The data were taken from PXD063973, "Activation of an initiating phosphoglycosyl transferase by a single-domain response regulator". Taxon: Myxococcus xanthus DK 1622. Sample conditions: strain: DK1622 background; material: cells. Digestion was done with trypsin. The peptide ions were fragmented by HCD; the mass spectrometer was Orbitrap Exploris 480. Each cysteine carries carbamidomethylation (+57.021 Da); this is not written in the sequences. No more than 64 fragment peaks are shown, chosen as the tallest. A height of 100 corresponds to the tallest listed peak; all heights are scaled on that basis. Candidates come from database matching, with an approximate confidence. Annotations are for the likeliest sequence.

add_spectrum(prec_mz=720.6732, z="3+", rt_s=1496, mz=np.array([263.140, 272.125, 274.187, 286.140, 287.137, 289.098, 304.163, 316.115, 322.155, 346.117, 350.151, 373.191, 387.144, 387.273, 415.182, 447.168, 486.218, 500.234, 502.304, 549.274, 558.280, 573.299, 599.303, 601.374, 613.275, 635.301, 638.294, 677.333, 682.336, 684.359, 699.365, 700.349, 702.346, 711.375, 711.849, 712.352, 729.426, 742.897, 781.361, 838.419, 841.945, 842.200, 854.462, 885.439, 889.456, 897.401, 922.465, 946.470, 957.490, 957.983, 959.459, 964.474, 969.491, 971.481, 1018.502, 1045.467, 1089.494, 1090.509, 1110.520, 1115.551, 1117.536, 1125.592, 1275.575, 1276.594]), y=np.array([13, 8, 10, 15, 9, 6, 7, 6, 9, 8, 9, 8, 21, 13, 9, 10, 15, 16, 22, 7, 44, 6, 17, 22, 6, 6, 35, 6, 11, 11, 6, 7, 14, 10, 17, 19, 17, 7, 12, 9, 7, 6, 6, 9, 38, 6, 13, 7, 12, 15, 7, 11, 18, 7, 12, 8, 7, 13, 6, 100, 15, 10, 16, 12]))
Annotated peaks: 274.187 = y2 | 387.273 = y3 | 502.304 = y4 | 601.374 = y5 | 729.426 = y6 | 889.456 = y7 | 1018.502 = y8 | 1115.551 = y9 | 558.280 = y9(2+) | 1275.575 = y10 | 638.294 = y10(2+) | 781.361 = y13(2+) | 286.140 = b3 | 415.182 = b4 | 486.218 = b5 | 599.303 = b6 | 700.349 = b7 | 885.439 = b9 | 1045.467 = b10 | 549.274 = y9-H2O(2+) | 682.336 = b7-H2O | 272.125 = int AEA | 287.137 = int TGQ | 289.098 = int QC | 316.115 = int DAE | 346.117 = int GQC | 447.168 = int TGQC
Rank 1: VDAEALTGQCPECQVDLVR (prob. 99%)
Mods: only the fixed ones; Chemical formula: C88H146N26O33S2; Monoisotopic mass: 2158.9987 Da; Precursor error: -0.4 ppm; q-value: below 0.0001; Taxon: Myxococcus xanthus; Observed mass: 2158.998 Da; Residues whose order the peaks leave open: V1-A3, G8-Q9, V18-R19